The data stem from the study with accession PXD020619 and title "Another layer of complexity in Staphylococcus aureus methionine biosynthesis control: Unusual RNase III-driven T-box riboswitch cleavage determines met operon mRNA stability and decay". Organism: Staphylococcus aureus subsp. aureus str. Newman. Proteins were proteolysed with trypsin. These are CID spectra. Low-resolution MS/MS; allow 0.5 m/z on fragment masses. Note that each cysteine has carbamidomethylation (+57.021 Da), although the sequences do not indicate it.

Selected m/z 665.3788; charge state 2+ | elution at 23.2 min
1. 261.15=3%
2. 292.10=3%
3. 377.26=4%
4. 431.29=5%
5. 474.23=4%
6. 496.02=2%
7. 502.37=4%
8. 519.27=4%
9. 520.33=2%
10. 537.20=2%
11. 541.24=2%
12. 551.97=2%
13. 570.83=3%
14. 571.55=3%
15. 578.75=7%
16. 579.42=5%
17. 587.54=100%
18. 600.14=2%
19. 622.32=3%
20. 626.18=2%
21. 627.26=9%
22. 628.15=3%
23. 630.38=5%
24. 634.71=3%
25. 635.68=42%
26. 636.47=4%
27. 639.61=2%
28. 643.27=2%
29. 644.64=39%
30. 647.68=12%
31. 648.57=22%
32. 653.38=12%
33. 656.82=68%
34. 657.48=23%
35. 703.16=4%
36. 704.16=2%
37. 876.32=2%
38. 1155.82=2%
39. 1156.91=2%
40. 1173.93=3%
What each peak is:
* 474.23 = y4+
* 587.54 = y5+ +I
* 644.64 = y6+ +G
* 1155.82 = b11+
* 571.55 = a5+
* 656.82 = prec-H2O++
Proposed peptide: NELNKSGIIVSR
Chance of being right: 40%
Not ruled out: nothing close